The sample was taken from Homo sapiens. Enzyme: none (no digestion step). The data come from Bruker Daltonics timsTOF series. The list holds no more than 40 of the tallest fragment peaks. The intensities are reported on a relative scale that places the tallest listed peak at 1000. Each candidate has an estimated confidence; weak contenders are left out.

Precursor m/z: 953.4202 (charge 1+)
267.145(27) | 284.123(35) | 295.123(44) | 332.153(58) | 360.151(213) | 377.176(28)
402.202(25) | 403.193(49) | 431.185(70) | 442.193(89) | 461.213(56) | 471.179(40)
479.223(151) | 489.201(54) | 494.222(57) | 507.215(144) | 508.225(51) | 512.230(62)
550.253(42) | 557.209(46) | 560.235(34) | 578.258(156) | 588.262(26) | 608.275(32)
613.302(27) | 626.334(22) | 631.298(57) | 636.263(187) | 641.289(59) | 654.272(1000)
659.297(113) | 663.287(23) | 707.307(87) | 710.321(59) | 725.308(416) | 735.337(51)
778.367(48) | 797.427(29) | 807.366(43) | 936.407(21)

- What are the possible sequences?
  EVAPDFFE
Reliability: 99%
Alternative assignments: -

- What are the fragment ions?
  295.123 y2, 442.193 y3, 654.272 y5, 725.308 y6, 512.230 b5, 659.297 b6, 636.263 y5-H2O, 494.222 b5-H2O, 641.289 b6-H2O, 631.298 a6, 284.123 int. APD, 360.151 int. PDF, 431.185 int. APDF, 507.215 int. PDFF, 508.225 int. PDFF 13C

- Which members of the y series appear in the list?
  y2, y3, y5 and y6.

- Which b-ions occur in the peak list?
  b5 and b6.

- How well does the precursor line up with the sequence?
  By calculation the m/z is 953.4251, which means an error of -5.1 ppm.